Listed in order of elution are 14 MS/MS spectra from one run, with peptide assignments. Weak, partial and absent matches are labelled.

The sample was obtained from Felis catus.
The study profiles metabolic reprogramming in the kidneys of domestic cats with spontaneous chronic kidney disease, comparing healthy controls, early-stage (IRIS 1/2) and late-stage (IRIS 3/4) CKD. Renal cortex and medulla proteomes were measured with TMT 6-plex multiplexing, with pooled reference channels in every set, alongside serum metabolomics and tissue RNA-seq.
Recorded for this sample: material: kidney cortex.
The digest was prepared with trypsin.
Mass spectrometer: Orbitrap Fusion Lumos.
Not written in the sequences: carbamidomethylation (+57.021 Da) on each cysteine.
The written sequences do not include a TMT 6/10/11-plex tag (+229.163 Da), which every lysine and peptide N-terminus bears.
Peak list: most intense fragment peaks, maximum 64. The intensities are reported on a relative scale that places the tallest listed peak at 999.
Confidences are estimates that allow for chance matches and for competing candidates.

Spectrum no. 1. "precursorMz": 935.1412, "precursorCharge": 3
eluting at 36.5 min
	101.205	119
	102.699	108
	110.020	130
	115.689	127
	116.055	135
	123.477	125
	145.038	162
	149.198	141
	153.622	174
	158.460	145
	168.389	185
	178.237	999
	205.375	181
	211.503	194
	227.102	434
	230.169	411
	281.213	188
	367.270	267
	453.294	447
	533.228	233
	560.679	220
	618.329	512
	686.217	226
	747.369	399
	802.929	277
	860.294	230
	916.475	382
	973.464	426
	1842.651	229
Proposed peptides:
#1 SSVDEPEPEPEATEGDGDKK - high
Fragment matches: {"b4": 618.33, "y4²⁺": 453.29, "b7": 973.46, "intact tag": 230.17, "b5": 747.37, "y11²⁺": 802.93, "y2²⁺": 367.27}

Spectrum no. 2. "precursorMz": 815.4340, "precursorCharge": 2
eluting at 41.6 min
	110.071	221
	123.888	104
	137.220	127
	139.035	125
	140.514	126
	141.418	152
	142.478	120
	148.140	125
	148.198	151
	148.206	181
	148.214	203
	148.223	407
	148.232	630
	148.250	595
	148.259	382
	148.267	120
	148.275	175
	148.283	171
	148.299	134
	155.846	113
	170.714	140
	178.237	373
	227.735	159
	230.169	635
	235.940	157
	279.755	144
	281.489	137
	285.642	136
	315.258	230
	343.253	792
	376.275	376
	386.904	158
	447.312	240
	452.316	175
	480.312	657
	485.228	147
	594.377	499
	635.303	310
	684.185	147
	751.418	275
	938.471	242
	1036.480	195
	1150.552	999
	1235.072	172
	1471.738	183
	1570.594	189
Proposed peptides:
#1 LHPDDNDFAK - very high
Fragment matches: {"y8": 1150.55, "b1": 343.25, "b2": 480.31, "intact tag": 230.17, "y3": 594.38, "y1": 376.28, "y9-H2O²⁺": 635.30, "y6": 938.47, "y2": 447.31, "a1": 315.26, "H immonium": 110.07, "b7": 1036.48, "a2": 452.32}

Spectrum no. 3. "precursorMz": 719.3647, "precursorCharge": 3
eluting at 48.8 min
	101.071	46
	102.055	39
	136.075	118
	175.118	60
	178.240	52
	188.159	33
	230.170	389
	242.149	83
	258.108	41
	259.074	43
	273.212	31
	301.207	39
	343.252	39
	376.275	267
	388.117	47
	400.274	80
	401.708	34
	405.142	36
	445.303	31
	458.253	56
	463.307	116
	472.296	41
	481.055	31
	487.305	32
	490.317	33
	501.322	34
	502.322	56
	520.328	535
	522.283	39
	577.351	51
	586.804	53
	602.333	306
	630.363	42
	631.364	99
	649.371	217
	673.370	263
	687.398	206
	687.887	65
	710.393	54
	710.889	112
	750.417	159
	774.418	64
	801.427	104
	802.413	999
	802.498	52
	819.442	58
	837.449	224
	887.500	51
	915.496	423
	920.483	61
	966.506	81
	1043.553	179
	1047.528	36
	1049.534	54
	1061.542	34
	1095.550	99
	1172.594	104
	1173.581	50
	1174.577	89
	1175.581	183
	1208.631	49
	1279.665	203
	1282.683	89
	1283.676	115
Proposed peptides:
#1 AVSDAELQEM[Oxidation]STEGSK - very high
Fragment matches: {"b6": 802.41, "y3": 520.33, "b7": 915.50, "intact tag": 230.17, "b4": 602.33, "y1": 376.28, "b5": 673.37, "y6": 837.45, "y4": 649.37, "b8": 1043.55, "y5": 750.42, "y2": 463.31, "b9": 1172.59, "y4-H2O": 631.36, "internal-LQ": 242.15, "b2": 400.27, "a6": 774.42, "y7-CH4SO": 920.48, "y6-H2O": 819.44, "y3-H2O": 502.32, "y8-CH4SO": 1049.53, "a7": 887.50, "Q immonium": 101.07, "internal-QE": 258.11, "b1": 301.21, "E immonium": 102.06, "internal-QEM[Oxidation]": 405.14, "b3": 487.31, "a1": 273.21}

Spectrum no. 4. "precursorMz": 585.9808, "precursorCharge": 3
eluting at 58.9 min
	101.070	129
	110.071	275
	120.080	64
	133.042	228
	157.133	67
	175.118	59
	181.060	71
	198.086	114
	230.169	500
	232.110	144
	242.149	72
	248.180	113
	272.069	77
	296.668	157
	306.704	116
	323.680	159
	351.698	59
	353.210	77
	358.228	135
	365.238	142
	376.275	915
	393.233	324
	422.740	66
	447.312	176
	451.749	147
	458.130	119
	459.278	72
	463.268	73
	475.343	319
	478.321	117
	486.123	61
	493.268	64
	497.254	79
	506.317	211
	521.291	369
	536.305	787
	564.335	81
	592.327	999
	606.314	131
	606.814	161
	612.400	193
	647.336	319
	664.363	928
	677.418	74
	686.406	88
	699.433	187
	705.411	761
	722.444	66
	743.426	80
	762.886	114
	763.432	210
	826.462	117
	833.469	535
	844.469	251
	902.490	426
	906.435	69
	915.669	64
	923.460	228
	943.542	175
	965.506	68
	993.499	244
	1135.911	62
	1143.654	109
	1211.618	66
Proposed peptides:
#1 QYALQCVQCK - very high
Fragment matches: {"b3": 592.33, "y3": 664.36, "y1": 376.28, "y2": 536.31, "b4": 705.41, "b5": 833.47, "intact tag": 230.17, "b2": 521.29, "y3-NH3": 647.34, "b6": 993.50, "C(cam) immonium": 133.04, "y5": 923.46, "y4": 763.43, "b1": 358.23, "Q immonium": 101.07, "a3": 564.34, "a4": 677.42, "internal-LQ": 242.15, "y5-NH3": 906.44, "a6": 965.51}

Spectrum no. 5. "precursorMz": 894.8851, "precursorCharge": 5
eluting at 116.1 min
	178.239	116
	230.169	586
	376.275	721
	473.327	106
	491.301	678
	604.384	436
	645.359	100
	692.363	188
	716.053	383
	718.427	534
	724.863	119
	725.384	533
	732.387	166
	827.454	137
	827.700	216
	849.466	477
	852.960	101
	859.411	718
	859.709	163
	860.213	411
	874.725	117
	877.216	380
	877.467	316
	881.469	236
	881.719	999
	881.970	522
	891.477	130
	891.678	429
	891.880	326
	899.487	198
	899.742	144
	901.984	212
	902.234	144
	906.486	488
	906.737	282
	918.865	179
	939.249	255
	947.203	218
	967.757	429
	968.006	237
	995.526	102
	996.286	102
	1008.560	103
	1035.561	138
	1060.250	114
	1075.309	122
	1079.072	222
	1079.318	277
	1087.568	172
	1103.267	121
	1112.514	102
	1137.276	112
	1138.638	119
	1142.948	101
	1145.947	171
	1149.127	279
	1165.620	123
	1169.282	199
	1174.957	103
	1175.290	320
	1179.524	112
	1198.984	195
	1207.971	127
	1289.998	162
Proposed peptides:
#1 ACALSIAESCRPGDKVPPIKPNAGEESVMNLDK - high
Fragment matches: {"y1": 376.28, "b14²⁺": 859.41, "y2": 491.30, "intact tag": 230.17, "y4": 718.43, "b16³⁺": 725.38, "y5": 849.47, "y3": 604.38, "precursor-NH3⁵⁺ 13C": 891.68, "precursor-NH3⁵⁺ 13C2": 891.88, "b27³⁺ 13C": 1175.29, "y17²⁺": 1149.13, "b15³⁺": 692.36, "b16²⁺": 1087.57, "b26³⁺": 1145.95, "b5": 732.39, "y7": 1035.56, "b6-H2O": 827.45, "precursor-NH3⁵⁺": 891.48, "b28³⁺": 1207.97, "b11²⁺": 724.86, "b27³⁺": 1174.96, "y14²⁺": 995.53, "b4": 645.36}

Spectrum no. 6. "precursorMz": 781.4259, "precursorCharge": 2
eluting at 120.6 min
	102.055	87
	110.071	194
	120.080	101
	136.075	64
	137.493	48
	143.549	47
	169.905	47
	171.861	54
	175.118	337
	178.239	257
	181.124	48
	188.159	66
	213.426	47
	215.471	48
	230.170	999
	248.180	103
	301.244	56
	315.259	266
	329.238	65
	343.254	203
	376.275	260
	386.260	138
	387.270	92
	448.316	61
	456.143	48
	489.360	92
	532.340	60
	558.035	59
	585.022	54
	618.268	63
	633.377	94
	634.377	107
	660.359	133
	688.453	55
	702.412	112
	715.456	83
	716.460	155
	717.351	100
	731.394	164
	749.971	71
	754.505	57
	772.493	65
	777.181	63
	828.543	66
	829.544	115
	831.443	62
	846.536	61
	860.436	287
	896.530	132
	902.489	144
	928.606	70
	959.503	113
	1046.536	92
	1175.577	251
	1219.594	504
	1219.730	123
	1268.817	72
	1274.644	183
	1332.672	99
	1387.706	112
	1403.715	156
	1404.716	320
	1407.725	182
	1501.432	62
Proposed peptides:
#1 IGMEAEVSEVIR - very high
Fragment matches: {"intact tag": 230.17, "y11": 1219.59, "y1": 175.12, "b6": 860.44, "a1": 315.26, "b9": 1175.58, "b1": 343.25, "b10": 1274.64, "b5": 731.39, "y8": 902.49, "b4": 660.36, "b7": 959.50, "y6": 702.41, "b8": 1046.54, "y3": 387.27, "E immonium": 102.06}

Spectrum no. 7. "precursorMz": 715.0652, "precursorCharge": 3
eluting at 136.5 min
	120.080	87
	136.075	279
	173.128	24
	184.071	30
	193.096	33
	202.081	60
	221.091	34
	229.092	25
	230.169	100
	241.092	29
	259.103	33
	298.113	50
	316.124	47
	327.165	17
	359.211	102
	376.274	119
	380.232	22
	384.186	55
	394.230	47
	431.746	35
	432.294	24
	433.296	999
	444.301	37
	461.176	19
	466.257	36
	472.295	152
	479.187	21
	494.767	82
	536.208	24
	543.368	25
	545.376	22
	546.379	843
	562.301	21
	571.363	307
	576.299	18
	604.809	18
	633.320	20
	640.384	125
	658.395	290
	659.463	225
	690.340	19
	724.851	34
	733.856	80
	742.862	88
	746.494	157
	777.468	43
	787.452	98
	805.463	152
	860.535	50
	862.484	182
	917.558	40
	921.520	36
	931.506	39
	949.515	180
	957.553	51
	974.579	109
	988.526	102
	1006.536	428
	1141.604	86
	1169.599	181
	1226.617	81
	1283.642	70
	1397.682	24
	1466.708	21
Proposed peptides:
#1 EIVSFGSGYGGNSLLGK - very high
Fragment matches: {"y2": 433.30, "y3": 546.38, "b8": 1006.54, "b3": 571.36, "b4": 658.40, "Y immonium": 136.08, "y4": 659.46, "b6": 862.48, "b9": 1169.60, "b7": 949.52, "y5": 746.49, "b5": 805.46, "b2": 472.30, "b4-H2O": 640.38, "y1": 376.27, "y8": 974.58, "b1": 359.21, "b8-H2O": 988.53, "intact tag": 230.17, "b5-H2O": 787.45, "F immonium": 120.08, "a9": 1141.60, "b10": 1226.62, "b11": 1283.64, "internal-NS": 202.08, "y8-NH3": 957.55, "y6": 860.54, "internal-GGNS": 316.12, "a5": 777.47, "y7": 917.56, "b7-H2O": 931.51, "a2": 444.30, "a7": 921.52, "internal-GY": 221.09, "internal-GNS": 259.10, "internal-GY-CO": 193.10, "internal-NS-H2O": 184.07, "internal-GNS-H2O": 241.09, "a3": 543.37, "internal-GGN": 229.09, "b12": 1397.68, "b13-H2O": 1466.71}

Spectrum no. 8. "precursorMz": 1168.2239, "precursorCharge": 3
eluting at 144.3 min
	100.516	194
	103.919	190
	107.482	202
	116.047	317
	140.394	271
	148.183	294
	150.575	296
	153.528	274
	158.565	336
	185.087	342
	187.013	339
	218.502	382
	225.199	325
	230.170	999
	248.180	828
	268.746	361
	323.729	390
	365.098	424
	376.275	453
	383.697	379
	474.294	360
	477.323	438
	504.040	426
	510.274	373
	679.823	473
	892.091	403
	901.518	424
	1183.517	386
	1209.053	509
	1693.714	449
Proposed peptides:
#1 LMQQLQDLEECREELDTDEYEETK - low
Fragment matches: {"intact tag": 230.17, "y17²⁺": 1209.05, "y1": 376.28, "y2": 477.32, "b2": 474.29}

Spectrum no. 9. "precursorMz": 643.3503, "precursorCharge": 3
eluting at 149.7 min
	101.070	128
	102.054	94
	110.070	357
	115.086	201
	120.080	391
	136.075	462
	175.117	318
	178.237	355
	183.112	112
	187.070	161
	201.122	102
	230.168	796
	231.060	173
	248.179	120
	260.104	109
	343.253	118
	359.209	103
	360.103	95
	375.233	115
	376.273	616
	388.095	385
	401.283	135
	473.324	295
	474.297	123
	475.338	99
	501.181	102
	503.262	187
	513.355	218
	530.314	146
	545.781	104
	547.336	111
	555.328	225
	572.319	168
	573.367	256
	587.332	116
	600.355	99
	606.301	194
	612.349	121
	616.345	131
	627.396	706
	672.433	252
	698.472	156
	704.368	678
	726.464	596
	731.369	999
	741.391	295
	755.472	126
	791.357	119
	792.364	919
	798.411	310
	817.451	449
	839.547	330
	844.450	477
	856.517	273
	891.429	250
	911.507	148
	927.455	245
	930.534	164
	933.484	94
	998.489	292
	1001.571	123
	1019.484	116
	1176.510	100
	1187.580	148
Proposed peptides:
#1 EPVGEGEALLGMDLLR - very high
Fragment matches: {"intact tag": 230.17, "y6": 704.37, "y7": 817.45, "y1": 175.12, "b6": 798.41, "b5": 741.39, "b8": 998.49, "b7": 927.46, "b3": 555.33, "y8": 930.53, "y3": 401.28, "y9": 1001.57, "b4": 612.35, "b1": 359.21, "E immonium": 102.05}

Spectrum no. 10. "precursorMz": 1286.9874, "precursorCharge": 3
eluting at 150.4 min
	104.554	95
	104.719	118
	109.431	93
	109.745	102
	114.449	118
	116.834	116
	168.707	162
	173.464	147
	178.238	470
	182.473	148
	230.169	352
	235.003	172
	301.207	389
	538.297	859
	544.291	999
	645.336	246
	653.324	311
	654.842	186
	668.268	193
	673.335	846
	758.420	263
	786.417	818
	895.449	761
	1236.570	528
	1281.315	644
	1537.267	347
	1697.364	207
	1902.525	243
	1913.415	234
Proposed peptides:
#1 AQDEIPALSVSRPQTGLSFLGPEPEDLEDLYSR - high
Fragment matches: {"b3": 544.29, "y4": 538.30, "b4": 673.34, "b5": 786.42, "y7": 895.45, "precursor-NH3³⁺": 1281.32, "y10": 1236.57, "b1": 301.21, "intact tag": 230.17, "y28²⁺": 1537.27, "y5": 653.32, "a5": 758.42, "a4": 645.34}

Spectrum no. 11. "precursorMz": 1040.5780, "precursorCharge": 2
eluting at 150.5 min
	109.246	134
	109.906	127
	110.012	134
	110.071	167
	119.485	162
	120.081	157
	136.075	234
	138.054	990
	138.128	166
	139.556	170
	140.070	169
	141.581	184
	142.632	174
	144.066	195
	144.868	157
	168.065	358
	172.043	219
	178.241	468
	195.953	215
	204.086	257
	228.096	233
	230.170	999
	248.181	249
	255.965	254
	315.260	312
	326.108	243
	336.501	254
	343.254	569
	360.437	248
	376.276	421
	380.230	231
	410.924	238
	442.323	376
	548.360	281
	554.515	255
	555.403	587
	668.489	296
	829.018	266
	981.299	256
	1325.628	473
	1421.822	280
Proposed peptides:
#1 IVLISPPPLCEAAWER - high
Fragment matches: {"intact tag": 230.17, "b3": 555.40, "b1": 343.25, "y11": 1325.63, "b2": 442.32, "a1": 315.26, "b4": 668.49}

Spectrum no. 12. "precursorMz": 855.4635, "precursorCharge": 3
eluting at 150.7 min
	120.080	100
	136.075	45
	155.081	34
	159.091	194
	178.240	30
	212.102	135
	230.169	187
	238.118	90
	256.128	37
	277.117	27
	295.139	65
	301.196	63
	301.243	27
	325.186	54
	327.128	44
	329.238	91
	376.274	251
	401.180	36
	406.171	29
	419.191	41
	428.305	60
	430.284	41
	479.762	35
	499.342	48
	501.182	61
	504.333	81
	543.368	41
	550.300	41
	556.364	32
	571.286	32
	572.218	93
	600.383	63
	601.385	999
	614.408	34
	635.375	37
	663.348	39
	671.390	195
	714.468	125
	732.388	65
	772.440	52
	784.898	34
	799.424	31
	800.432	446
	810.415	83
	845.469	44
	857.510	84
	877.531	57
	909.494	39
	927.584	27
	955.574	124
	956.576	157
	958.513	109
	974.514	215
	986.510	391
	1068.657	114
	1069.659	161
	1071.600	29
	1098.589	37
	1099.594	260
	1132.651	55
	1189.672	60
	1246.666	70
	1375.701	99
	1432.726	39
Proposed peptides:
#1 VVAGDEWLFEGPGTYIPQK - very high
Fragment matches: {"y3": 601.39, "b6": 800.43, "b7": 986.51, "b8": 1099.59, "y1": 376.27, "b5": 671.39, "W immonium": 159.09, "intact tag": 230.17, "internal-GPG": 212.10, "y4": 714.47, "a7": 958.51, "F immonium": 120.08, "b10": 1375.70, "b1": 329.24, "internal-PGT-H2O": 238.12, "y2": 504.33, "b9": 1246.67, "y3²⁺": 301.20, "b2": 428.31, "y9": 1189.67, "y5": 877.53, "y8": 1132.65, "a6": 772.44, "b3": 499.34, "Y immonium": 136.08, "internal-PGTY": 419.19, "b11": 1432.73, "internal-PGT": 256.13, "internal-GP": 155.08, "b4": 556.36, "a8": 1071.60, "internal-FE": 277.12, "a1": 301.24}

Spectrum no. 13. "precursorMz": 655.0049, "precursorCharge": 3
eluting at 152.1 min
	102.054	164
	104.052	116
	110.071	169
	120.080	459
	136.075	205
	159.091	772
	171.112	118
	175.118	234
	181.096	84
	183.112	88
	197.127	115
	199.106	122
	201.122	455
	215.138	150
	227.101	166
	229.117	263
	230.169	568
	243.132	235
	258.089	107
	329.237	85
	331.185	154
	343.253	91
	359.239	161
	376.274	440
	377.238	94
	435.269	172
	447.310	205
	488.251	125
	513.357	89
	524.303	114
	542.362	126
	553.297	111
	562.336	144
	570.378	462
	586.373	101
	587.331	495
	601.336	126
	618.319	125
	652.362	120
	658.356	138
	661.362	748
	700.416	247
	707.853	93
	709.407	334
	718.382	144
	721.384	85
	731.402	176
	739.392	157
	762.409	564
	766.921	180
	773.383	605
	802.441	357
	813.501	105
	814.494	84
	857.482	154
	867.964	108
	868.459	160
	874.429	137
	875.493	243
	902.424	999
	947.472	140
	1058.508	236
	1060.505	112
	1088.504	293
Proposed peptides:
#1 EELGDEWLTPELFR - very high
Fragment matches: {"b6": 902.42, "W immonium": 159.09, "y5": 661.36, "b5": 773.38, "intact tag": 230.17, "y6": 762.41, "F immonium": 120.08, "b7": 1088.50, "y7": 875.49, "y1": 175.12, "y3": 435.27, "E immonium": 102.05, "y5²⁺": 331.19, "y7-H2O": 857.48, "b4": 658.36, "a6": 874.43, "b3": 601.34, "b2": 488.25, "a7": 1060.51}

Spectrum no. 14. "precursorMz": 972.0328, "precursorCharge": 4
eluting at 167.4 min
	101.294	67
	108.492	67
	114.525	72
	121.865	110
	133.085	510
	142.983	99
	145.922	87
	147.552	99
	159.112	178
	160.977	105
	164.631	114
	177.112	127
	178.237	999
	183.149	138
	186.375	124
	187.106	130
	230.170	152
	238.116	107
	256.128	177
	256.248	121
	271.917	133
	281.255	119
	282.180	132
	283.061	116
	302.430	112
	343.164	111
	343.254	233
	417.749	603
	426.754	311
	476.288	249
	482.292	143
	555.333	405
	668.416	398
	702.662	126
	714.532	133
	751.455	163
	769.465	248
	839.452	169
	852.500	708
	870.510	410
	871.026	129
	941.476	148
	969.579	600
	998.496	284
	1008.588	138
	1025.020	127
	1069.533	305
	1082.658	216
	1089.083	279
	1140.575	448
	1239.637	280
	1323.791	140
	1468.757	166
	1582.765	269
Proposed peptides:
#1 LPDLTTVISVDDPLPGTLLLDEVVAAGSTEQHLAR - high
Fragment matches: {"b6-H2O": 852.50, "b7": 969.58, "y11": 1140.58, "b6": 870.51, "b3": 555.33, "b4": 668.42, "y10": 1069.53, "y9": 998.50, "y12": 1239.64, "y21²⁺": 1089.08, "y15": 1582.77, "b5": 769.47, "b1": 343.25, "b8": 1082.66, "internal-SV-CO": 159.11, "internal-PGT": 256.13, "b5-H2O": 751.46, "intact tag": 230.17, "y8": 941.48, "internal-PGTLL": 482.29, "internal-SV": 187.11, "internal-PGT-H2O": 238.12}